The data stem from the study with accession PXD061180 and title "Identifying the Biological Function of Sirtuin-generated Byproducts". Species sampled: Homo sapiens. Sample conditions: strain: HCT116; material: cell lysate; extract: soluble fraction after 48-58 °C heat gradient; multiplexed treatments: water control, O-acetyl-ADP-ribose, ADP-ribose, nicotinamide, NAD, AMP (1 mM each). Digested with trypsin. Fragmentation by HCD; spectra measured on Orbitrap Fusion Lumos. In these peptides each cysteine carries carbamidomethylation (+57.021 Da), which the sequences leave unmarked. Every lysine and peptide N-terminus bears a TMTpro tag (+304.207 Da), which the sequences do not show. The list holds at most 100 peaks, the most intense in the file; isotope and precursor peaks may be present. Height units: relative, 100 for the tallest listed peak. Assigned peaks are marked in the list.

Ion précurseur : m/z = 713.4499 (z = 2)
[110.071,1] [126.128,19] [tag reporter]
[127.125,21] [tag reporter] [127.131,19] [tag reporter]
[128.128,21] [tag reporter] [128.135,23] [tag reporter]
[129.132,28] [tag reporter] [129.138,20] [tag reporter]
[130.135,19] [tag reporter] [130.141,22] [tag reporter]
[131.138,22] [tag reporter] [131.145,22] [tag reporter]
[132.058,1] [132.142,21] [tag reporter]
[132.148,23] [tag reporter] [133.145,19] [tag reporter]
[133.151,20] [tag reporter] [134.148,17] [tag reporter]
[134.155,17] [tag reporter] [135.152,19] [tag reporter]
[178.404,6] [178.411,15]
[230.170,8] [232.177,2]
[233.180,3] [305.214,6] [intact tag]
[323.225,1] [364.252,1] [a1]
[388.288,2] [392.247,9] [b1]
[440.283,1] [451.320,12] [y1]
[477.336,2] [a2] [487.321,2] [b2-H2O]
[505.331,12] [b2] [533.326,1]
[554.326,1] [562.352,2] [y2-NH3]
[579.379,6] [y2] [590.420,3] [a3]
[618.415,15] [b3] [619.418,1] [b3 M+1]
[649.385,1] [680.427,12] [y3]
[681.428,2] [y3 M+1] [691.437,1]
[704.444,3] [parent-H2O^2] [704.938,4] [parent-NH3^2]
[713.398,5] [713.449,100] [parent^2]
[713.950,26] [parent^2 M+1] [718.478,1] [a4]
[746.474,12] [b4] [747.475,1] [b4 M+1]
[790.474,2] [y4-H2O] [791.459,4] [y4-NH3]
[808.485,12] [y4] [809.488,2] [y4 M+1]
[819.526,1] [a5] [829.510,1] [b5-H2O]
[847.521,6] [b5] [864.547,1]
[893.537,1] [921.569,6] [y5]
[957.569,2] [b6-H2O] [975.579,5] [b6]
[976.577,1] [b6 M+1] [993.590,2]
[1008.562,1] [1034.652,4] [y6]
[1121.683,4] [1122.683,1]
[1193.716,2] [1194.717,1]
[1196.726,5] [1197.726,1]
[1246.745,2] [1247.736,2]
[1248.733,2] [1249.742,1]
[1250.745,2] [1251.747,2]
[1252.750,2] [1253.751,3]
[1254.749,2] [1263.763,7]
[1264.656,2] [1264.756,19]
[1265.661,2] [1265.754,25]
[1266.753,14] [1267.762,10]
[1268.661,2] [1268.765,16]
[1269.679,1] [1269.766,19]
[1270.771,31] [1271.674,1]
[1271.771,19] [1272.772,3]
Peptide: SLIQTQK
Certainty: confident, 99%
Other candidates: none
Mods: only the fixed ones
Monoisotopic mass: 1424.8848 Da
Mass error: +0.3 ppm
Cleavages seen: 6 of 6
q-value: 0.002
Species: Homo sapiens
Neutral mass: 1424.885 Da
Residues the ladder does not order: none